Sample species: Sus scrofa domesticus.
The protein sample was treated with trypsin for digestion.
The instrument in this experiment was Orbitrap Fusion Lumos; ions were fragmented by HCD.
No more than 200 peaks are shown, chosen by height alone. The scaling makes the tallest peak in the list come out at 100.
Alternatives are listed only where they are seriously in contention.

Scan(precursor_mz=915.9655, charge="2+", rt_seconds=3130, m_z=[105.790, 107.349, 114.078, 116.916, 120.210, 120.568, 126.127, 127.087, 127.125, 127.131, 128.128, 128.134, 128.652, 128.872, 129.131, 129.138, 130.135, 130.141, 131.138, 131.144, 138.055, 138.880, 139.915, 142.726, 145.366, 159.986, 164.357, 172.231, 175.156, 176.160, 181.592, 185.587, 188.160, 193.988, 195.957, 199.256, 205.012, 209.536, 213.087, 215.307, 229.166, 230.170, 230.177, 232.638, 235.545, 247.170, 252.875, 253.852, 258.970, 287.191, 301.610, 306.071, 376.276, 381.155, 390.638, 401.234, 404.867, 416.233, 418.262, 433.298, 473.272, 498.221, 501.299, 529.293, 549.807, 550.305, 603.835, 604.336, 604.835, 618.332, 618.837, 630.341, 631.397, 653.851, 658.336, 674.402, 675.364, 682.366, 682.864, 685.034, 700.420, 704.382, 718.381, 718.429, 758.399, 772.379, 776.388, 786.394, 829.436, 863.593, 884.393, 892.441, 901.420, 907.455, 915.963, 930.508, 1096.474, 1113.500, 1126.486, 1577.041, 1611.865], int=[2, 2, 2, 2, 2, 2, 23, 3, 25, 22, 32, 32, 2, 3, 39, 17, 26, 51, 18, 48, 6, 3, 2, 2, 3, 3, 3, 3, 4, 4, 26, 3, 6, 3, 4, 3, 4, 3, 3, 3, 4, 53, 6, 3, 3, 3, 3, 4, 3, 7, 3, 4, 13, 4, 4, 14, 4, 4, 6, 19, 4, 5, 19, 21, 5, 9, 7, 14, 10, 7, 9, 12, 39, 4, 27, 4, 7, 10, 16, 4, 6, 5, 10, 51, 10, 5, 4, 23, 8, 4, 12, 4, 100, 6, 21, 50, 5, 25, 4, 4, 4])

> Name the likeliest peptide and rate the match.
1. (tmt)-GNQEQDPDSPTGK(tmt) [99%]

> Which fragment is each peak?
901.42: b6 | 230.17: whole tag | 130.14: reporter | 718.43: y5 | 930.51: y7 | 131.14: reporter | 129.13: reporter | 631.40: y4 | 128.13: reporter | 128.13: reporter | 658.34: b4 | 130.14: reporter | 127.13: reporter | 1113.50: b8 | 786.39: b5 | 126.13: reporter | 127.13: reporter | 915.96: precursor++ | 529.29: b3 | 501.30: a3 | 433.30: y2 | 131.14: reporter | 129.14: reporter | 401.23: b2 | 376.28: y1 | 630.34: a4 | 884.39: b6-NH3 | 758.40: a5 | 287.19: b1 | 907.46: precursor-NH3++ | 700.42: y5-H2O | 498.22: internal-PDSPT | 1096.47: b8-NH3 | 213.09: internal-DP

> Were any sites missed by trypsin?
None were missed.

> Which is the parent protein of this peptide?
SPARC like 1 (SPARCL1, A0A4X1U4N7), residues 211 to 223.

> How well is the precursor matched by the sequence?
Since the calculated m/z is 915.9653, the error works out to +0.2 ppm.

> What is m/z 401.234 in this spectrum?
The peak at m/z 401.234 is b2: the first 2 residues (GN), charge 1+.